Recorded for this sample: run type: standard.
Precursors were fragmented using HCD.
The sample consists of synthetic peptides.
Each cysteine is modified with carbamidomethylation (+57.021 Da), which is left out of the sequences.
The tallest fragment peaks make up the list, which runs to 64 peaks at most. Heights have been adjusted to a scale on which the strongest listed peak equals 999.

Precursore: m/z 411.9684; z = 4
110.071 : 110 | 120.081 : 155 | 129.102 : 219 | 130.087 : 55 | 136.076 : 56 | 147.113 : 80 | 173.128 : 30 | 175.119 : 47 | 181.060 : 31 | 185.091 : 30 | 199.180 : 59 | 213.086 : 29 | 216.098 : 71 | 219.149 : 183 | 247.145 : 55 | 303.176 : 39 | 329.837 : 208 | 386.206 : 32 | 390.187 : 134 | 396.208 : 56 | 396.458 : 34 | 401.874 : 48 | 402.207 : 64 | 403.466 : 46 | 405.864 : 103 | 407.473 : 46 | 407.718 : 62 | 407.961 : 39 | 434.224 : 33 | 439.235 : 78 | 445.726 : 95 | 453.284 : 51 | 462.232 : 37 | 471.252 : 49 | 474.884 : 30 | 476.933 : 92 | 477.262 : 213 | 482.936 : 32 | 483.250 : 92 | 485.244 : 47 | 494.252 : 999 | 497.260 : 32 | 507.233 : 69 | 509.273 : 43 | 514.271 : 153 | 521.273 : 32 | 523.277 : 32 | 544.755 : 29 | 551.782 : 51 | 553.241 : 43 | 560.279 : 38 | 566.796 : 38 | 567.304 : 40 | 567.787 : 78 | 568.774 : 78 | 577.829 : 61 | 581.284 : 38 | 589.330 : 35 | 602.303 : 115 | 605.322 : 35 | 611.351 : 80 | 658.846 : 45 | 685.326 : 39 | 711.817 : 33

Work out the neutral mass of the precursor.
Taking the proton mass 1.00728 off the m/z and then multiplying by 4 gives 1643.844 Da.

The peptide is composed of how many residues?
Its length is 14 residues.

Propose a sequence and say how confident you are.
SQLLTHHRTHTGEK [99%]

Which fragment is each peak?
mz,ion
129.102,y1-H2O
477.262,y12^3
602.303,y10^2
110.071,imm H
483.250,y8^2
147.113,y1
216.098,b2
402.207,y10^3 M+1
407.718,parent-NH3^4
130.087,y1-NH3
551.782,y9^2
401.874,y10^3
658.846,y11^2
434.224,y4

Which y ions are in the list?
y1, y4, y8, y9, y10, y11 and y12.